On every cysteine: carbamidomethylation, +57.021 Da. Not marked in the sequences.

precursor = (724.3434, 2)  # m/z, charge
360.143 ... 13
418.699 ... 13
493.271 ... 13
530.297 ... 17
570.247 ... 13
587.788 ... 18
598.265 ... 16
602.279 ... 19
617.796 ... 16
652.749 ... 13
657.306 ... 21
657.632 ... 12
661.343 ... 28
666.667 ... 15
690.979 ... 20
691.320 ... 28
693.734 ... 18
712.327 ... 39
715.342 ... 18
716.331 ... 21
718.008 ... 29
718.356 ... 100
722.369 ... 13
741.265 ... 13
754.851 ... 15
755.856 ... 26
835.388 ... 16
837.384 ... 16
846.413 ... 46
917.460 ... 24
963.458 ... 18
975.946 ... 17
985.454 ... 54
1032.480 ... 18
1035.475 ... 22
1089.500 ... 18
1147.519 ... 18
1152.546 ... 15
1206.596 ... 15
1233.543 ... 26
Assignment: LTSGGDAQGMNAAVR
Conf.: 0.99
Mods: none | Formula: C57H98N20O22S | Calculated mass: 1446.6885 Da | Precursor mass error: -11.2 ppm | Share of listed intensity explained: 40% | Observed mass: 1446.672 Da
Matched peaks:
530.297 y5
661.343 y6
718.356 y7
846.413 y8
917.460 y9
1032.480 y10
1089.500 y11
1233.543 y13
602.279 b7
712.327 b8-H2O
715.342 precursor-H2O^2

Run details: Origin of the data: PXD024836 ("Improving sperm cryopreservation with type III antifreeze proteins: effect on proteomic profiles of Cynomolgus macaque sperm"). Experimental condition: organism: Macaca fascicularis; material: sperm. The protease used was trypsin. Recorded on timsTOF Pro.